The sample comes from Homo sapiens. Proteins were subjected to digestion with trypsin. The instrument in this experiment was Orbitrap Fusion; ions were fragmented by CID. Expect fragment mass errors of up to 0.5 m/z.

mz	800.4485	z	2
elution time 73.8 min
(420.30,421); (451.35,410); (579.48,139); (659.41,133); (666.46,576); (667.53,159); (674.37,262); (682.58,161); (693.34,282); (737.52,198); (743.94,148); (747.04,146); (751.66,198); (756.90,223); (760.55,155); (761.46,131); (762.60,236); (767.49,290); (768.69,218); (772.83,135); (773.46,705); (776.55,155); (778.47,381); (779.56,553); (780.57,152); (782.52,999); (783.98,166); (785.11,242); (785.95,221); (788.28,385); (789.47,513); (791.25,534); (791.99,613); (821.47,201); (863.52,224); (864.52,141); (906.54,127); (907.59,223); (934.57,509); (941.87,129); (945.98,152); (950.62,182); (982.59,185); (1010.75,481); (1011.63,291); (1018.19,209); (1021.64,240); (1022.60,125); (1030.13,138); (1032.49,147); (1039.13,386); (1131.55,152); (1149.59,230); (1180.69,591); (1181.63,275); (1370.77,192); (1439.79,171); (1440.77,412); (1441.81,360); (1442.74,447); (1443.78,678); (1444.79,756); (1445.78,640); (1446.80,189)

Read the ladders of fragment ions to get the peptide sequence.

The precursor at m/z 800.4485 with charge 2+ has a neutral mass of 1598.882 Da.

Beginning at water plus a proton (19.018), read the y ions from the C-terminus:
y1 451.35: +432.33 = K(+304.21)
y2 579.48: +128.13 = Q
y3 666.46: +86.98 = S
y4 779.56: +113.10 = L/I
y5 907.59: +128.03 = Q
y? 1180.69: +273.10 = perhaps C(+57.02) + L/I, or S + W (order unknown)
MH+ exceeds the last y ion by 419.20, corresponding to D with the terminal +304.21

Stepping through the b ions from the N-terminus, beginning from a proton (1.007):
b1 420.30: +419.29 = D with the terminal +304.21
b? 693.34: +273.04 = perhaps C(+57.02) + L/I, or S + W (order unknown)
b? 821.47: +128.13 = Q
b? 934.57: +113.10 = L/I
b? 1021.64: +87.07 = S
b? 1149.59: +127.95 = Q
The whole peptide (MH+ - H2O) lies 432.29 above the last b ion, matching K(+304.21)

Result: (+304.21)-D[273.04 Da]QLSQK(+304.21), incomplete where a mass is shown. I and L are not distinguished.

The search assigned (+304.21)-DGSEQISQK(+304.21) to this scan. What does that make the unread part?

- GSE: calculated 273.096, observed 273.04
Whole peptide: calculated 1598.876 Da, measured 1598.882.

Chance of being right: 99%
Ion assignments:
| m/z | ion |
|---|---|
| 1180.69 | y8 |
| 666.46 | y3 |
| 779.56 | y4 |
| 791.25 | p-H2O(2+) |
| 934.57 | b6 |
| 420.30 | b1 |
| 451.35 | y1 |
| 693.34 | b4 |
| 1181.63 | y8 iso1 |
| 1021.64 | b7 |
| 1149.59 | b8 |
| 907.59 | y5 |
| 821.47 | b5 |
| 667.53 | y3 iso1 |
| 1131.55 | b8-H2O |
| 780.57 | y4 iso1 |
| 579.48 | y2 |
| 906.54 | a6 |
| 1022.60 | b7 iso1 |